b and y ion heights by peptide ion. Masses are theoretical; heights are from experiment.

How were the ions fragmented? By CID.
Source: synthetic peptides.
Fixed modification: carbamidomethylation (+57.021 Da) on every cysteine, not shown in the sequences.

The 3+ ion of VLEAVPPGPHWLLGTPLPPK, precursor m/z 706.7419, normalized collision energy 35
213.160=2 [b2]; 244.166=1 [y2]; 341.218=1 [y3]; 342.202=1 [b3];
355.216=1 [y7++]; 413.239=5 [b4]; 454.302=1 [y4]; 468.300=1 [y9++];
499.277=1 [b10++]; 512.308=18 [b5]; 551.355=2 [y5]; 561.340=1 [y10++];
592.317=2 [b11++]; 609.361=1 [b6]; 629.869=4 [y11++]; 678.395=10 [y12++];
706.906=1 [y13++]; 733.911=1 [b14++]; 755.432=2 [y14++]; 763.435=1 [b8];
784.435=1 [b15++]; 803.959=100 [y15++]; 822.508=2 [y8]; 853.493=11 [y16++];
889.012=12 [y17++]; 889.504=5 [b17++]; 935.592=1 [y9]; 938.030=4 [b18++];
953.533=49 [y18++]; 986.556=3 [b19++]; 997.547=1 [b10]; 1010.075=1 [y19++];
1121.672=1 [y10]; 1183.626=1 [b11]; 1355.783=1 [y12]; 1409.794=1 [b13];
1509.858=1 [y14]

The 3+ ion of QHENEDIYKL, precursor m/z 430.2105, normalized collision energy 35
130.602=1 [y2++]; 132.102=11 [y1]; 198.087=1 [b3++]; 212.134=1 [y3++];
255.109=4 [b4++]; 260.197=10 [y2]; 266.125=3 [b2]; 268.676=24 [y4++];
319.630=54 [b5++]; 326.189=14 [y5++]; 377.144=100 [b6++]; 390.711=4 [y6++];
395.167=7 [b3]; 423.260=73 [y3]; 433.686=1 [b7++]; 447.732=1 [y7++];
509.210=6 [b4]; 512.253=2 [y8++]; 515.217=3 [b8++]; 536.344=64 [y4];
579.265=21 [b9++]; 638.253=14 [b5]; 651.371=40 [y5]; 753.280=30 [b6];
780.414=1 [y6]; 866.364=2 [b7]; 1029.427=4 [b8]

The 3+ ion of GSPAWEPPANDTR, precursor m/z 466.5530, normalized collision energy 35
145.061=1 [b2]; 175.119=1 [y1]; 196.100=1 [y3++]; 242.114=1 [b3];
253.122=1 [y4++]; 276.167=1 [y2]; 313.151=4 [b4]; 337.167=1 [y6++];
385.693=100 [y7++]; 391.194=3 [y3]; 450.215=40 [y8++]; 499.230=23 [b5];
505.237=6 [y4]; 543.254=10 [y9++]; 576.274=2 [y5]; 578.773=1 [y10++];
627.299=26 [y11++]; 628.273=64 [b6]; 673.326=4 [y6]; 725.325=1 [b7];
770.379=2 [y7]; 822.378=1 [b8]; 893.415=1 [b9]; 899.422=1 [y8]

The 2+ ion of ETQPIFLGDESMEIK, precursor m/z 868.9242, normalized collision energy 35
260.197=3 [y2]; 359.156=6 [b3]; 389.239=3 [y3]; 426.194=1 [y7++];
456.209=1 [b4]; 520.280=3 [y4]; 569.293=6 [b5]; 607.312=8 [y5];
641.323=1 [y11++]; 689.850=55 [y12++]; 716.361=18 [b6]; 736.355=8 [y6];
753.879=27 [y13++]; 804.403=6 [y14++]; 829.445=27 [b7]; 851.382=25 [y7];
886.467=2 [b8]; 908.403=100 [y8]; 1001.494=2 [b9]; 1021.487=70 [y9];
1130.536=1 [b10]; 1168.555=79 [y10]; 1217.568=1 [b11]; 1281.640=4 [y11];
1348.609=4 [b12]; 1378.692=97 [y12]; 1477.651=3 [b13]; 1590.736=5 [b14];
1607.799=1 [y14]

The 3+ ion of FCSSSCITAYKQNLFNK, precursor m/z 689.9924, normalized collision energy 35
261.156=1 [y2]; 261.158=1 [y4++]; 308.106=6 [b2]; 318.179=1 [y5++];
382.208=1 [y6++]; 395.138=1 [b3]; 408.224=1 [y3]; 446.256=1 [y7++];
482.170=1 [b4]; 521.308=1 [y4]; 527.788=1 [y8++]; 563.306=1 [y9++];
613.830=2 [y10++]; 635.351=2 [y5]; 670.372=1 [y11++]; 717.313=1 [b12++];
729.233=1 [b6]; 750.387=2 [y12++]; 763.410=1 [y6]; 774.334=1 [b13++];
793.903=2 [y13++]; 830.877=1 [b14++]; 837.419=11 [y14++]; 880.935=100 [y15++];
891.505=1 [y7]; 904.411=1 [b15++]; 943.365=1 [b8]; 960.951=9 [y16++];
961.432=9 [b16++]; 1014.402=1 [b9]; 1054.568=1 [y8]; 1125.605=1 [y9];
1177.465=1 [b10]; 1226.653=1 [y10]; 1305.560=1 [b11]; 1339.737=1 [y11];
1433.619=1 [b12]

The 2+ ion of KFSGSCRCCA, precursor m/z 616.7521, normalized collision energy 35
250.086=5 [y2]; 276.171=12 [b2]; 363.203=6 [b3]; 407.144=7 [y6++];
410.116=3 [y3]; 412.198=7 [b7++]; 420.224=1 [b4]; 435.654=4 [y7++];
479.170=9 [y8++]; 492.213=17 [b8++]; 507.256=5 [b5]; 566.217=22 [y4];
572.228=96 [b9++]; 667.287=8 [b6]; 726.248=4 [y5]; 813.280=16 [y6];
823.388=13 [b7]; 870.302=18 [y7]; 957.334=100 [y8]; 1104.402=59 [y9];
1143.449=2 [b9]

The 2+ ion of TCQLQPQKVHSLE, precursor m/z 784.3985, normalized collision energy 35
261.145=2 [y2]; 262.086=5 [b2]; 348.177=1 [y3]; 390.144=13 [b3];
469.259=3 [y8++]; 485.235=23 [y4]; 503.228=21 [b4]; 533.288=5 [y9++];
542.284=2 [b9++]; 584.304=9 [y5]; 610.814=36 [b10++]; 631.287=32 [b5];
654.330=38 [b11++]; 710.872=65 [b12++]; 712.399=25 [y6]; 728.340=4 [b6];
733.875=3 [y12++]; 840.457=3 [y7]; 856.398=3 [b7]; 937.510=100 [y8];
984.493=3 [b8]; 1065.569=9 [y9]; 1083.562=28 [b9]; 1178.653=6 [y10];
1220.620=7 [b10]; 1306.711=2 [y11]; 1307.652=5 [b11]; 1420.737=1 [b12]